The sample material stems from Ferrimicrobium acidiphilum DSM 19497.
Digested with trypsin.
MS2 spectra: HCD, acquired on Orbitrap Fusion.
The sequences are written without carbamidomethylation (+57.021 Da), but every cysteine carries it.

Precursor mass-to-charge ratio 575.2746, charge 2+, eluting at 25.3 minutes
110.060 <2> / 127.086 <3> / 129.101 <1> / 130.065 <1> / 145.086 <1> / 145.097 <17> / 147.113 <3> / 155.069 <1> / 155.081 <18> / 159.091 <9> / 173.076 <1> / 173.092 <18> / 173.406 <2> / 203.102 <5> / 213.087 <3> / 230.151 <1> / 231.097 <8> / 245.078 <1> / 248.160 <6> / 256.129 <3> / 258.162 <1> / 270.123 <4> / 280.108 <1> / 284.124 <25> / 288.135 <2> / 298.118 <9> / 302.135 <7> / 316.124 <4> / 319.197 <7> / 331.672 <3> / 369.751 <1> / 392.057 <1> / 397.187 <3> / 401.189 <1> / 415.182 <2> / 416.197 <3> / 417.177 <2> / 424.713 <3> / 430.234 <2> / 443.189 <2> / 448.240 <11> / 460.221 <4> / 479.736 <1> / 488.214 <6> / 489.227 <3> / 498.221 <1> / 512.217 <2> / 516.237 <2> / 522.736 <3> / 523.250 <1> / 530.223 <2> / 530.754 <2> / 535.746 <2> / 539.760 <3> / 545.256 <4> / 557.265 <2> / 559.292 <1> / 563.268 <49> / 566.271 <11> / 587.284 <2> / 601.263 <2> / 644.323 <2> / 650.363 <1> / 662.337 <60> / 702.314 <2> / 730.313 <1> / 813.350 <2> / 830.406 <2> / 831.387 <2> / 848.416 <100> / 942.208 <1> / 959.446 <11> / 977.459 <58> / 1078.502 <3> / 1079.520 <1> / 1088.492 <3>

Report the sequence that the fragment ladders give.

Precursor m/z 575.2746 at 2+ works out to 1148.535 Da neutral mass.

y series, read from the C-terminus, starting from water plus a proton (19.018):
y1 147.113: +128.095 = K
y2 248.160: +101.047 = T
y3 319.197: +71.037 = A
y4 448.240: +129.043 = E
y5 563.268: +115.028 = D
y6 662.337: +99.069 = V
y7 848.416: +186.079 = W
y8 977.459: +129.043 = E
y9 1078.502: +101.043 = T
MH+ exceeds the last y ion by 71.04, corresponding to A

b ions, from the N-terminus, starting at a proton (1.007):
b2 173.092: +172.085 = a gap consistent with A + T
b3 302.135: +129.043 = E
b4 488.214: +186.079 = W
b5 587.284: +99.070 = V
b6 702.314: +115.030 = D

For the matched peptide, ATEWVDEATK, the calculated mass is 1148.535 Da.

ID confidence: 0.99
Assigned peaks: 147.113: y1 +K | 248.160: y2 +T | 319.197: y3 +A | 448.240: y4 +E | 563.268: y5 +D | 662.337: y6 +V | 331.672: y6++ | 848.416: y7 +W | 424.713: y7++ | 977.459: y8 +E | 489.227: y8++ | 1078.502: y9 +T | 539.760: y9++ | 173.092: b2 +AT | 302.135: b3 +E | 488.214: b4 +W | 587.284: b5 +V | 702.314: b6 +D | 129.101: y1-H2O | 230.151: y2-H2O | 430.234: y4-H2O | 545.256: y5-H2O | 644.323: y6-H2O | 830.406: y7-H2O | 831.387: y7-NH3 | 416.197: y7-NH3++ | 959.446: y8-H2O | 530.754: y9-H2O++ | 155.081: b2-H2O | 284.124: b3-H2O | 813.350: b7-H2O | 145.097: a2 | 460.221: a4 | 559.292: a5 | 566.271: precursor-H2O++ | 203.102: internal TE-CO | 213.087: internal TE-H2O | 231.097: internal TE | 245.078: internal DE | 415.182: internal VDEA | 417.177: internal TEW | 530.223: internal EWVD | 159.091: Imm-W